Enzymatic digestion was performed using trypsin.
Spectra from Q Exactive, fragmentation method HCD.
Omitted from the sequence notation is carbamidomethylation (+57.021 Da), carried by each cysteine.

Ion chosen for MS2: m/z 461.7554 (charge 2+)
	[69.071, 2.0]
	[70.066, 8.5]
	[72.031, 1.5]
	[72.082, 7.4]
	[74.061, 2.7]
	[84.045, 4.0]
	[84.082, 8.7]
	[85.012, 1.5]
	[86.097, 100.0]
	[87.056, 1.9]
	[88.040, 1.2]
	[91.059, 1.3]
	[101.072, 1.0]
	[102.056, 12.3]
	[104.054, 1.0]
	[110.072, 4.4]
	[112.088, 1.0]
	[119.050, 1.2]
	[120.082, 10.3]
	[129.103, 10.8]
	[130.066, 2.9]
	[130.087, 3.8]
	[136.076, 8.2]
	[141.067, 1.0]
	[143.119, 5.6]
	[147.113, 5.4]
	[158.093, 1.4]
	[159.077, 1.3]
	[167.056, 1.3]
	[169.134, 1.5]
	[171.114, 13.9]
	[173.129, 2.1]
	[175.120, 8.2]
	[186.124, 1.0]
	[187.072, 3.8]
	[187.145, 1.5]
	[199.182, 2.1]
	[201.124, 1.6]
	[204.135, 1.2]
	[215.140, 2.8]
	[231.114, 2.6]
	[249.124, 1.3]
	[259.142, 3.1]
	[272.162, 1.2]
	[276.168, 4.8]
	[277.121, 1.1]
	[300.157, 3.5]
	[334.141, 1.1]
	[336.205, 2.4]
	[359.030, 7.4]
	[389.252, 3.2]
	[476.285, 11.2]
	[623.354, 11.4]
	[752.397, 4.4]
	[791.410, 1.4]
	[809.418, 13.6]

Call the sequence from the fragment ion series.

Precursor: m/z 461.7554; charge: 2+; neutral mass: 921.496 Da.

With water plus a proton (19.018) as the starting point, the y ladder from the C-terminus reads:
y1 175.120: +156.102 = R
y2 276.168: +101.048 = T
y3 389.252: +113.084 = L/I
y4 476.285: +87.033 = S
y5 623.354: +147.069 = F
y6 752.397: +129.043 = E
y7 809.418: +57.021 = G
Remaining mass between the last y ion and MH+: 113.09 = L/I

b series, read from the N-terminus, beginning at a proton (1.007):
b2 171.114: +170.107 = a gap that may be A + V, or G + L/I (this step gives no order)
b3 300.157: +129.043 = E

Answer: the peptide is LGEFSLTR, with calculated mass 921.492 Da. The ladders do not distinguish L from I.

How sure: almost certain
Peak assignments:
74.061	T immonium
84.045	E-H2O immonium
86.097	L/I immonium
102.056	E immonium
112.088	R-NH3 immonium
120.082	F immonium
143.119	a2
158.093	y1-NH3
159.077	internal-GE-CO
171.114	b2
173.129	internal-SL-CO
175.120	y1
187.072	internal-GE
187.145	internal-LT-CO
201.124	internal-SL
215.140	internal-LT
249.124	internal-EF-CO
259.142	y2-NH3
272.162	a3
276.168	y2
277.121	internal-EF
300.157	b3
334.141	internal-GEF
389.252	y3
476.285	y4
623.354	y5
752.397	y6
791.410	y7-H2O
809.418	y7